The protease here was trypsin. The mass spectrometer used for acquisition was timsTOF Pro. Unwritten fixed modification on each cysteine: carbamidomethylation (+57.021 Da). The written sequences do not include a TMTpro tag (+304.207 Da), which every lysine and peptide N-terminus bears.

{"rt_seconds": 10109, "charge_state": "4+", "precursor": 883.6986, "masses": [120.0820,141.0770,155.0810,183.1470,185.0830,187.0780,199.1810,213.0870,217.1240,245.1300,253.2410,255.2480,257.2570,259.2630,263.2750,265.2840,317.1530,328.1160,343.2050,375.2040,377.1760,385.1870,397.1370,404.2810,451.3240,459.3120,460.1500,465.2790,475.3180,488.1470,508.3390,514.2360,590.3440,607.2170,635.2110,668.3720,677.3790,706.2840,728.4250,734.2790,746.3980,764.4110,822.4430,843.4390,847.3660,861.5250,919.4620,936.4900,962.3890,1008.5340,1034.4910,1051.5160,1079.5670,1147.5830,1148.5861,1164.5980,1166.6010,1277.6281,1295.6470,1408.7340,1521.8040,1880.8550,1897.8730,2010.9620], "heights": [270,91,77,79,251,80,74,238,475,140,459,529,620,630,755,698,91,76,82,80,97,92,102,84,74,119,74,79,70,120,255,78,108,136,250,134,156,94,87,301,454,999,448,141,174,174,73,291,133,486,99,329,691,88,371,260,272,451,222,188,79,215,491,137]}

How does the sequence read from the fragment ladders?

Precursor record: m/z 883.6986 | charge 4+ | neutral mass 3530.765 Da.

y ladder (C-terminus first), start = water + proton (19.018):
y1 451.3240: +432.3062 = K(+304.21)
y2 508.3390: +57.0150 = G
y3 668.3720: +160.0330 = C(+57.02)
y5 822.4430: +154.0710 = a mass that would fit G + P
y6 936.4900: +114.0470 = N
y7 1051.5160: +115.0260 = D
y8 1164.5980: +113.0820 = L/I
y ion 1897.8730: +733.2750 = a gap of unknown composition
y ion 2010.9620: +113.0890 = L/I
Interval from the last y ion to the full peptide (MH+): 1520.81 = a gap of unknown composition

Starting from a proton (1.007), the b series reads from the N-terminus:
b1 404.2810: +403.2737 = V with the terminal +304.21
b2 475.3180: +71.0370 = A
b3 590.3440: +115.0260 = D
b4 677.3790: +87.0350 = S
b5 764.4110: +87.0320 = S
b7 1008.5340: +244.1230 = a mass that would fit F + P, or L/I + M
b8 1079.5670: +71.0330 = A
b9 1166.6010: +87.0340 = S
b10 1295.6470: +129.0460 = E
b11 1408.7340: +113.0870 = L/I
b12 1521.8040: +113.0700 = L/I

These steps get as far as VADSS<244.1230>ASELLL<733.2750>LDN<154.0710>CGK, leaving the gaps open. Read L as L or I.

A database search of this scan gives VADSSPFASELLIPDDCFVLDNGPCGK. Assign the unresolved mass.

PF weighs 244.121, for the gap of 244.1230.
PDDC[Carbamidomethyl]FV weighs 733.274, for the gap of 733.2750.
GP weighs 154.074, for the gap of 154.0710.
The whole peptide comes to 3530.756 Da, against 3530.765 measured.

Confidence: confident, 99%
Ions assigned:
m/z 764.4110: b5
m/z 1079.5670: b8
m/z 1897.8730: y14
m/z 1008.5340: b7
m/z 746.3980: b5-H2O
m/z 1277.6281: b10-H2O
m/z 822.4430: y5
m/z 1148.5861: b9-H2O
m/z 1051.5160: y7
m/z 734.2790: int. PDDCFV
m/z 936.4900: y6
m/z 1166.6010: b9
m/z 120.0820: F immonium
m/z 1164.5980: y8
m/z 508.3390: y2
m/z 635.2110: int. PDDCF
m/z 213.0870: int. PD
m/z 1295.6470: b10
m/z 1880.8550: y14-NH3
m/z 1408.7340: b11
m/z 677.3790: b4
m/z 245.1300: int. PF
m/z 2010.9620: y15
m/z 668.3720: y3
m/z 488.1470: int. PDDC
m/z 590.3440: b3
m/z 1034.4910: y7-NH3
m/z 1147.5830: y8-NH3
m/z 404.2810: b1
m/z 1521.8040: b12
m/z 155.0810: int. GP
m/z 328.1160: int. PDD
m/z 451.3240: y1
m/z 919.4620: y6-NH3
m/z 475.3180: b2